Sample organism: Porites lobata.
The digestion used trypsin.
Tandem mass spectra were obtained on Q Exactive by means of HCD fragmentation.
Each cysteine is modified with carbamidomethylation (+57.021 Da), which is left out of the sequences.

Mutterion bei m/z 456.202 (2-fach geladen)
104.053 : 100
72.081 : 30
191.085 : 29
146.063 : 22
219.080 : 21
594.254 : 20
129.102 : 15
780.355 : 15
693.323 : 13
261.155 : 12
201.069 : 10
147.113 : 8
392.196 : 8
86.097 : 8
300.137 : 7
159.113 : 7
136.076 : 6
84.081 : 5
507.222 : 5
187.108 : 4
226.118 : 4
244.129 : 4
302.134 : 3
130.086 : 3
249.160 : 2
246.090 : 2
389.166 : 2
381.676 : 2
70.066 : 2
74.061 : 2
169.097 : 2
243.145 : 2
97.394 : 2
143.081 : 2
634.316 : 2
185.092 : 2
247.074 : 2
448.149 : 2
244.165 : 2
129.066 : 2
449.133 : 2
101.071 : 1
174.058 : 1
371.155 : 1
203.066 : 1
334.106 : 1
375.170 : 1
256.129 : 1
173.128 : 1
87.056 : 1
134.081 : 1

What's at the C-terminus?
Lysine, written K.

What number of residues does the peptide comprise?
Its length is 8 residues.

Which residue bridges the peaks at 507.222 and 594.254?
The gap equals 87.032 and corresponds to serine (S), which has a residue mass of 87.032.

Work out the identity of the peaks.
147.113: y1
261.155: y2
392.196: y3
507.222: y4
594.254: y5
693.323: y6
780.355: y7
219.080: b2
129.102: y1-H2O
130.086: y1-NH3
243.145: y2-H2O
244.129: y2-NH3
375.170: y3-NH3
381.676: y7-H2O++
201.069: b2-H2O
300.137: b3-H2O
191.085: a2
159.113: int(SV-CO)
169.097: int(SV-H2O)
187.108: int(SV)
203.066: int(SD)
246.090: int(MN)
247.074: int(DM)
302.134: int(VSD)
334.106: int(SDM)
389.166: int(SVSD)
448.149: int(SDMN)
72.081: V immonium
84.081: K-NH3 immonium
87.056: N immonium
104.053: M immonium

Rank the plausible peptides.
MSVSDMNK, 99%

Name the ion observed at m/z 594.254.
Ion y5 is the peak at m/z 594.254: the last 5 residues (SDMNK), charge 1+.

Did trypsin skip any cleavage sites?
Zero missed sites.

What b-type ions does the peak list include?
b2.